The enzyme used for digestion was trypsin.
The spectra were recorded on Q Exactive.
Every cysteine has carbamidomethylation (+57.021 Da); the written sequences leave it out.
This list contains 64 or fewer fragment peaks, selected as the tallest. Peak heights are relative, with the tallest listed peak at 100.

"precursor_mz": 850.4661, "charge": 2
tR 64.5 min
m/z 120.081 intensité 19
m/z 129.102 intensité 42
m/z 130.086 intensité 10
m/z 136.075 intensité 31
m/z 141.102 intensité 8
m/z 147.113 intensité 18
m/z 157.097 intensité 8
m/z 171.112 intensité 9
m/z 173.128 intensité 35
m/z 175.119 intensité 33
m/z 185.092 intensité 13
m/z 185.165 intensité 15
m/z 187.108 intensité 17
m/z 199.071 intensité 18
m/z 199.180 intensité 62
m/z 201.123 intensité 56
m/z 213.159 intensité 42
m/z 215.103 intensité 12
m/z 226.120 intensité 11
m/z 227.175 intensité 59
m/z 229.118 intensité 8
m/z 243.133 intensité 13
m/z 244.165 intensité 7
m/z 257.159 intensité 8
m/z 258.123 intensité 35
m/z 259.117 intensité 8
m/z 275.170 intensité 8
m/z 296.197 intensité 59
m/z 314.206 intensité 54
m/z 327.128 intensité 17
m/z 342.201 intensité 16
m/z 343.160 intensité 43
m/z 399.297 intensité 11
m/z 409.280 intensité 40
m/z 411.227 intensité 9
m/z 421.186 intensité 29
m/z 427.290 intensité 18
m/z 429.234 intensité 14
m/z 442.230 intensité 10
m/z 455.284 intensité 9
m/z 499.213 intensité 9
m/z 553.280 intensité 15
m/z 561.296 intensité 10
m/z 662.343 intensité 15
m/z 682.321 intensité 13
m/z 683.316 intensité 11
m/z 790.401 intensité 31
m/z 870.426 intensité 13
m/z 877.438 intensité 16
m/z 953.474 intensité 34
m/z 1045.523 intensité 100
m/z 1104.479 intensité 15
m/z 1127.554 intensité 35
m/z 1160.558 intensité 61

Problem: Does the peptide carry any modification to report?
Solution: No, nothing to report.

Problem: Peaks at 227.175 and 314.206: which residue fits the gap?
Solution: It works out to 87.031, which fits serine (S) (residue mass 87.032).

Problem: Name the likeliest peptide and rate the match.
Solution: LISLIDPASGATTNAQK
Match confidence: high, 99%
Lower-ranked matches: none

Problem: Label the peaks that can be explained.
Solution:
y1+ +K	147.113
y2+ +Q	275.170
y5+ +TNA	561.296
y6+ +T	662.343
y8+ +GA	790.401
y9+ +S	877.438
y11+ +PA	1045.523
y12+ +D	1160.558
b2+ +LI	227.175
b3+ +S	314.206
b4+ +L	427.290
y1-H2O+	129.102
y1-NH3+	130.086
y2-H2O+	257.159
b3-H2O+	296.197
b4-H2O+	409.280
a2+	199.180
a4+	399.297
internal IS-CO	173.128
internal IS	201.123
internal ID	229.118
internal LID	342.201
internal SLID	429.234

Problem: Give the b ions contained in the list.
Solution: b2, b3 and b4.